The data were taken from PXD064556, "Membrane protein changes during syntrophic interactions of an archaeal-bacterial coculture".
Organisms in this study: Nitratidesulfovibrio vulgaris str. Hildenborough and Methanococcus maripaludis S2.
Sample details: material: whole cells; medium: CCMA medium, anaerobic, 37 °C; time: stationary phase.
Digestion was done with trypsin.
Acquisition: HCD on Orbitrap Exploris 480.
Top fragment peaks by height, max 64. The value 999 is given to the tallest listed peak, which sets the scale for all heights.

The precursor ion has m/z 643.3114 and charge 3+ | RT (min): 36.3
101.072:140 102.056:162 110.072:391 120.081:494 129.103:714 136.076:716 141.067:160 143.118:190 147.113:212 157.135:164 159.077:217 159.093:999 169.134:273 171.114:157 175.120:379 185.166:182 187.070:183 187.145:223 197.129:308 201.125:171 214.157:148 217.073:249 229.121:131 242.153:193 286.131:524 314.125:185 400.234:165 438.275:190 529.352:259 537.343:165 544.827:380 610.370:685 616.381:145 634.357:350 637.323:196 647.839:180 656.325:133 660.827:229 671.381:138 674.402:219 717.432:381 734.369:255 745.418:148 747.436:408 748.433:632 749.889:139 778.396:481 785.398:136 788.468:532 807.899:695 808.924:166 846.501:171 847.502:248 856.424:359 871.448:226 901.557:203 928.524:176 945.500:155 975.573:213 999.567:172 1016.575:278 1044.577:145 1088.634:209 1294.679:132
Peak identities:
- 175.120: y_1+ +R
- 616.381: y_5+
- 717.432: y_6+ +T
- 788.468: y_7+ +A
- 901.557: y_8+ +I
- 1016.575: y_9+ +D
- 1294.679: y_11+ +DY
- 647.839: y_11++
- 749.889: y_13++ +GF
- 778.396: y_14++ +G
- 871.448: y_15++ +W
- 187.070: b_2+ +GE
- 999.567: y_9-NH3+
- 159.077: a_2+
- 637.323: parent-H2O+++
- 102.056: E immonium
- 120.081: F immonium
- 136.076: Y immonium
- 159.093: W immonium
Best match: GEWGGFDYDIATEIAKR (99%)
Mods: none
Elemental formula: C87H126N22O28
Calculated monoisotopic mass: 1926.9112 Da
Mass error: +0.6 ppm
Share of listed intensity explained: 35%
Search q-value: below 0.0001
Protein: Amino acid ABC transporter, amino acid-binding protein (DVU_0752, Q72E27)
Residues: 54-70
Protein's organism: Nitratidesulfovibrio vulgaris
Stretches of unproven order: G1-E2, G5-F6, D7-Y8, E13-K16